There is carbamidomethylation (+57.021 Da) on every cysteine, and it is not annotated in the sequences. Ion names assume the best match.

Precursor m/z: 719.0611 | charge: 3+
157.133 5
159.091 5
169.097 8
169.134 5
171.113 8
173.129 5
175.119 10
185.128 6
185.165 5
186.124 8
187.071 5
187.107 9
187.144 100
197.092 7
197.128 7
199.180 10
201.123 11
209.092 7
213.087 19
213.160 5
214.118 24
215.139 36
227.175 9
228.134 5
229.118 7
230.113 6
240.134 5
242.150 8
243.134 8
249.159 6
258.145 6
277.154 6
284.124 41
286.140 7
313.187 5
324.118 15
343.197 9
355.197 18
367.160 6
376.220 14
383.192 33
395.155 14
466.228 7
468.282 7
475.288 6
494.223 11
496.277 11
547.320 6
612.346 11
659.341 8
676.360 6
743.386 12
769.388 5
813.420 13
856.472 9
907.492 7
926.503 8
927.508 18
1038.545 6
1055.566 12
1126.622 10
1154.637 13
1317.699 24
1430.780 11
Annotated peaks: 157.133 = AI-CO internal, 171.113 = AV internal, 173.129 = VT-CO internal, 185.128 = AI internal, 185.165 = VI-CO internal, 187.071 = DA internal, 187.144 = a2, 197.128 = b2-H2O, 201.123 = VT internal, 213.087 = PD internal, 213.160 = VI internal, 215.139 = b2, 228.134 = VQ internal, 230.113 = TQ internal, 242.150 = LQ internal, 249.159 = IY-CO internal, 258.145 = y2-NH3, 277.154 = IY internal, 284.124 = PDA internal, 286.140 = DAV internal, 313.187 = QAI internal, 343.197 = b3, 376.220 = y3, 383.192 = PDAV internal, 475.288 = y4, 496.277 = PDAVI internal, 612.346 = y5, 659.341 = PDAVIY internal, 743.386 = y6, 856.472 = y7, 927.508 = y8, 1038.545 = y9-NH3, 1055.566 = y9, 1154.637 = y10, 1317.699 = y11, 1430.780 = y12
Proposed sequence: TLQPDAVIYVQAIMHVTQK (secure, 99%)
Modifications: none | Elemental formula: C97H159N25O28S | Precursor mass error: +5.0 ppm | Bond coverage: 12 of 18 | Observed mass: 2154.161 Da | Order taken from the database: T1-L2, P4-V7, T17-K19

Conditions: The sample was prepared from Roseburia intestinalis L1-82. The study asks how the gut Firmicute Roseburia intestinalis degrades dietary β-mannans. Cultures grown on YCFA with glucose or acetylated galactoglucomannan (AcGGM) as sole carbon source were compared by label-free proteomics of gel-fractionated proteins. Recorded for this sample: strain: L1-82; genome: PRJNA30005; medium: YCFA with 0.5% glucose; time: mid-exponential phase. The sample was digested using trypsin. Recorded with HCD fragmentation (instrument: Q Exactive).